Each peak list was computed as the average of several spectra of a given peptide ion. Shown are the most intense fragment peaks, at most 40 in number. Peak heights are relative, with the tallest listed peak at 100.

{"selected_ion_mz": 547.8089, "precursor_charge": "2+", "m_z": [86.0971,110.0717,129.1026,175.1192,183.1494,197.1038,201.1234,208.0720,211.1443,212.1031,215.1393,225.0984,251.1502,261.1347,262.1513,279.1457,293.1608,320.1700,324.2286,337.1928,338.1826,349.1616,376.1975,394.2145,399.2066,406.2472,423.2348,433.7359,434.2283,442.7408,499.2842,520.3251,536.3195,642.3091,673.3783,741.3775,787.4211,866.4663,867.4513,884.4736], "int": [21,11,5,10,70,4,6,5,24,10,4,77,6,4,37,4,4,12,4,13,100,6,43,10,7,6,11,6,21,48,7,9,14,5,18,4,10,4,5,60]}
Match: PLPNHLFTR
ID confidence: almost certain
Close rivals: -
Molecular formula: C51H79N15O12
Bonds covered: 7 of 8
Fragment matches:
175.1192: y1
423.2348: y3
536.3195: y4
673.3783: y5
337.1928: y5^2
787.4211: y6
394.2145: y6^2
884.4736: y7
442.7408: y7^2
499.2842: y8^2
211.1443: b2
866.4663: y7-H2O
867.4513: y7-NH3
433.7359: y7-H2O^2
434.2283: y7-NH3^2
183.1494: a2
212.1031: internal-PN
251.1502: internal-HL
349.1616: internal-PNH
86.0971: imm L/I
110.0717: imm H

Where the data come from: Species sampled: Escherichia coli. How were the ions fragmented? By HCD.